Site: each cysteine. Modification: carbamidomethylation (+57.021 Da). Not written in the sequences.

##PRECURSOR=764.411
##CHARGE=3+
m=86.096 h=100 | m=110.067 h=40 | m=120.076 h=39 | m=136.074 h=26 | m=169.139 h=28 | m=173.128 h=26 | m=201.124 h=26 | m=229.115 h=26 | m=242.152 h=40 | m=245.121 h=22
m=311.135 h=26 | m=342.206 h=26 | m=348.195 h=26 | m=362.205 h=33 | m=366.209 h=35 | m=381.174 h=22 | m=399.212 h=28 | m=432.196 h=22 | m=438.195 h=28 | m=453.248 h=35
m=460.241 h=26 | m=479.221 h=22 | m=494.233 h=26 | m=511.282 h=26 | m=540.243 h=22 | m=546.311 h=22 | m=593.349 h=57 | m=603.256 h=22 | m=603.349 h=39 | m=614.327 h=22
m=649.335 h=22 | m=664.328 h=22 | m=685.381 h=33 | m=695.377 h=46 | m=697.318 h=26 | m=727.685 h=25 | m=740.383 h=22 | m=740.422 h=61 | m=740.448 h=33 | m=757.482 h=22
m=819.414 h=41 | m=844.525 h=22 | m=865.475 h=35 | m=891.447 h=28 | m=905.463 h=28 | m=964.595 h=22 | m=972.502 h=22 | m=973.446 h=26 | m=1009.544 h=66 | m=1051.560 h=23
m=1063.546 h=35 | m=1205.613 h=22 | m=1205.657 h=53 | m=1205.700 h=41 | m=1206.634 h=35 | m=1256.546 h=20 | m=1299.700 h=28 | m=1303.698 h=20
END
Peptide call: MLSIFYFAIPVGSGLGYIAGSK
ID confidence: low
Precursor neutral mass: 2290.211 Da
Ions assigned: immonium L/I 86.096, immonium Y 136.074, internal IAG 242.152, y7^2 348.195, y4 362.205, y7 695.377, y9 865.475, y11 1009.544, y13 1205.657

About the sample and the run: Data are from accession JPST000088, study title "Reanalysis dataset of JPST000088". Derived from Homo sapiens. The peptides result from digestion with trypsin. Tandem mass spectra were obtained on TripleTOF 5600.